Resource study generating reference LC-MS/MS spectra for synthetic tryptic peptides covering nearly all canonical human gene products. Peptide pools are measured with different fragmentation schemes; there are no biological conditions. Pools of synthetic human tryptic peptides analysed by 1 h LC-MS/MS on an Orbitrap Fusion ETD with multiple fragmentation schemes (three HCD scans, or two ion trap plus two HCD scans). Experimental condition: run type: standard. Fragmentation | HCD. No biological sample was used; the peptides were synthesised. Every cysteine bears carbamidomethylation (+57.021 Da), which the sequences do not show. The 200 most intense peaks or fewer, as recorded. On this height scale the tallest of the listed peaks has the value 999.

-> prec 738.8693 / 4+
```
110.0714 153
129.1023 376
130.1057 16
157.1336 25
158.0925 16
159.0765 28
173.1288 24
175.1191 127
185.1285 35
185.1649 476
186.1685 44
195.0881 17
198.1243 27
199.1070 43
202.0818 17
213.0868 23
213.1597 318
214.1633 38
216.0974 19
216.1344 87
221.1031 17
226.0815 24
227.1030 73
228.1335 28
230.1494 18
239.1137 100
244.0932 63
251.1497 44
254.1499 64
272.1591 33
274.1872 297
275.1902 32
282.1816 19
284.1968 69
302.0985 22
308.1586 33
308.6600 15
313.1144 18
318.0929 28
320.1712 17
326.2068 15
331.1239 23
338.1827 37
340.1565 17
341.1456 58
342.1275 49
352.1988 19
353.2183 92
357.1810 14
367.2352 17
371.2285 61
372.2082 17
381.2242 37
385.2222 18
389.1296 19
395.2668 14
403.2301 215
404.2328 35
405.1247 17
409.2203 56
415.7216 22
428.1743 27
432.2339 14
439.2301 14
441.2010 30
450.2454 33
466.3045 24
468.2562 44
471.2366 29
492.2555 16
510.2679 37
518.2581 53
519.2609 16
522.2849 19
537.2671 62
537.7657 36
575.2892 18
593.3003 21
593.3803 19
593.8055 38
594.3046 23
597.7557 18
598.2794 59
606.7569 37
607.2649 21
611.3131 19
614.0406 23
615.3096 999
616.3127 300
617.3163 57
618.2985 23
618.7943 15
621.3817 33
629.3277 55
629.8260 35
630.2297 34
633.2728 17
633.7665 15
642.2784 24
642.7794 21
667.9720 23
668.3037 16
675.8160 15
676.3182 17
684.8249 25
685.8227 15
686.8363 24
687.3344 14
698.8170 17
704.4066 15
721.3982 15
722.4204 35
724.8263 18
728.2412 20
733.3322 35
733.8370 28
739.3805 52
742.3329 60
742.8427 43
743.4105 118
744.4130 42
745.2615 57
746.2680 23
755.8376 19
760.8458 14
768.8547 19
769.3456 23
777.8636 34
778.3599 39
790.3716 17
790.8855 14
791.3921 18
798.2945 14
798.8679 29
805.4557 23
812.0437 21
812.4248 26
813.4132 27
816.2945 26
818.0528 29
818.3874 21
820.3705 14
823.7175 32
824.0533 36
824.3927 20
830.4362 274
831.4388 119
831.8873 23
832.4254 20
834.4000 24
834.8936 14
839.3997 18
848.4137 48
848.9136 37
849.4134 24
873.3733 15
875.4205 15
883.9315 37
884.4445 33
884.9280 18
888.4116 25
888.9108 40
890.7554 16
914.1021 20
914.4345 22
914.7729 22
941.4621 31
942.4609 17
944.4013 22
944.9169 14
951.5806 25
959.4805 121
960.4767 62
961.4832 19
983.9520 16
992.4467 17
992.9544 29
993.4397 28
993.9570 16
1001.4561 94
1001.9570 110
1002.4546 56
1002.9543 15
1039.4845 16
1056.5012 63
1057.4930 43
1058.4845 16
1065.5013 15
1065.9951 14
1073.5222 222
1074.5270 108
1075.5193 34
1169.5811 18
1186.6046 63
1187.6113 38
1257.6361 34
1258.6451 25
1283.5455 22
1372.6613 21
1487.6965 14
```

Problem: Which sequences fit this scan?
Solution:
- VLASIHTTKPENSSDDALNESKPDEVR [99%]

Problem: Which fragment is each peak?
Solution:
mz,ion
615.3096,y5
185.1649,a2
213.1597,b2
616.3127,y5 M+1
274.1872,y2
830.4362,y7
1073.5222,y9
403.2301,y3
110.0714,H immonium
175.1191,y1
959.4805,y8
831.4388,y7 M+1
743.4105,y6
1001.9570,y18^2 M+1
1074.5270,y9 M+1
239.1137,int(HT)
1001.4561,y18^2
353.2183,b4-H2O
216.1344,int(SK)
227.1030,int(PE)
284.1968,b3
254.1499,int(LAS-H2O)
244.0932,int(EN)
1056.5012,y9-NH3
1186.6046,y10
960.4767,y8 M+1
537.2671,y9^2
371.2285,b4
598.2794,y5-NH3
341.1456,int(PEN)
617.3163,y5 M+2
1002.4546,y18^2 M+2
409.2203,int(ASIH)
629.3277,y11^2
518.2581,y4
342.1275,int(PDE)
848.4137,b16^2
468.2562,int(HTTK)
251.1497,int(IH)
186.1685,a2 M+1
199.1070,int(PE-CO)
744.4130,y6 M+1
888.9108,y16^2 M+1
214.1633,b2 M+1
593.8055,y10^2
1187.6113,y10 M+1
848.9136,b16^2 M+1
338.1827,int(SIH)
883.9315,b17^2
824.0533,y22^3 M+1
537.7657,y9^2 M+1
404.2328,y3 M+1
722.4204,b7
185.1285,int(LA)
629.8260,y11^2 M+1
1257.6361,y11
272.1591,int(LAS)
308.1586,y5^2
275.1902,y2 M+1
823.7175,y22^3
941.4621,y8-H2O
441.2010,int(PDEV)
471.2366,y8-H2O^2
992.9544,y18-H2O^2 M+1
318.0929,int(SDD)
159.0765,int(AS)
228.1335,int(LN)
428.1743,int(PENS)
813.4132,y7-NH3
198.1243,int(SK-H2O)
812.4248,y7-H2O
157.1336,int(LA-CO)
888.4116,y16^2
1258.6451,y11 M+1
466.3045,b5-H2O
849.4134,b16^2 M+2
686.8363,y12^2
226.0815,int(EN-H2O)
213.0868,int(PD)
805.4557,b8-H2O
594.3046,y10^2 M+1
331.1239,int(ENS)
667.9720,y18^3
914.4345,y25^3 M+1
415.7216,y7^2
914.7729,y25^3 M+2
302.0985,int(DDA)
1372.6613,y12
914.1021,y25^3
824.3927,y22^3 M+2
352.1988,int(IHT)
961.4832,y8 M+2
216.0974,int(EN-CO)
389.1296,int(SDDA)
313.1144,int(ENS-H2O)
839.3997,b16-H2O^2
1169.5811,b22^2
385.2222,y3-H2O
230.1494,int(TK)
372.2082,y6^2
942.4609,y8-H2O M+1
221.1031,int(HT-H2O)
992.4467,y18-H2O^2
320.1712,int(SIH-H2O)
405.1247,int(SSDD)
202.0818,int(NS)
158.0925,y1-NH3
519.2609,y4 M+1
668.3037,y18^3 M+1
875.4205,b17-NH3^2
308.6600,y5^2 M+1
1065.5013,y19^2
704.4066,b7-H2O
1002.9543,y18^2 M+3
439.2301,int(SIHT)
687.3344,y12^2 M+1
1487.6965,y13
1065.9951,y19^2 M+1

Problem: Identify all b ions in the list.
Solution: b2, b3, b4, b7, b16, b17 and b22.

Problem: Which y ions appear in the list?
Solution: y1, y2, y3, y4, y5, y6, y7, y8, y9, y10, y11, y12, y13, y16, y18, y19, y22 and y25.

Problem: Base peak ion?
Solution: It is y5 at m/z 615.3096: the last 5 residues (PDEVR), charge 1+.